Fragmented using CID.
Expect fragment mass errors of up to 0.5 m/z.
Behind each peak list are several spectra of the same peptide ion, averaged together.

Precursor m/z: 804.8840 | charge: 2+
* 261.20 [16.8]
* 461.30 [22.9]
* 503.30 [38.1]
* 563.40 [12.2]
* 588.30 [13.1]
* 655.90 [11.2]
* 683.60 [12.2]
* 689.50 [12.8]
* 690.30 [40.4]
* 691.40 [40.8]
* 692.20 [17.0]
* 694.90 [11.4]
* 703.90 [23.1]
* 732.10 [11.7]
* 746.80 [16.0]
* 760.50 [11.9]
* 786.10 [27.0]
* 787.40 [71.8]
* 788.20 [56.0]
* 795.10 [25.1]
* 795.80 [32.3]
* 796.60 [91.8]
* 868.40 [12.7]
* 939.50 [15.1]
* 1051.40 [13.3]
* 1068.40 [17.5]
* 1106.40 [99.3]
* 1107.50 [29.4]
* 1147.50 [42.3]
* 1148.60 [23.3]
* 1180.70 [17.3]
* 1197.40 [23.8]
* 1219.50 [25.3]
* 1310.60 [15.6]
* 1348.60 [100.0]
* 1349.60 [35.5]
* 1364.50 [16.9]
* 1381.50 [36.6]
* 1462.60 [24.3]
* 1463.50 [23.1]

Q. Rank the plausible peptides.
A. VTDLM[Oxidation]LC[Carbamidomethyl]AGELEGGK (near certain, 99%)

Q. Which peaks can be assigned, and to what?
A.
261.20: y3
503.30: y5
760.50: y8
1180.70: y11
1106.40: b10
1219.50: b11
1348.60: b12
1462.60: b14
689.50: b6 or y7
795.80: precursor-H2O++
1107.50: b10 isotope
1349.60: b12 isotope
1463.50: b14 isotope

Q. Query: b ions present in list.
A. b10, b11, b12 and b14.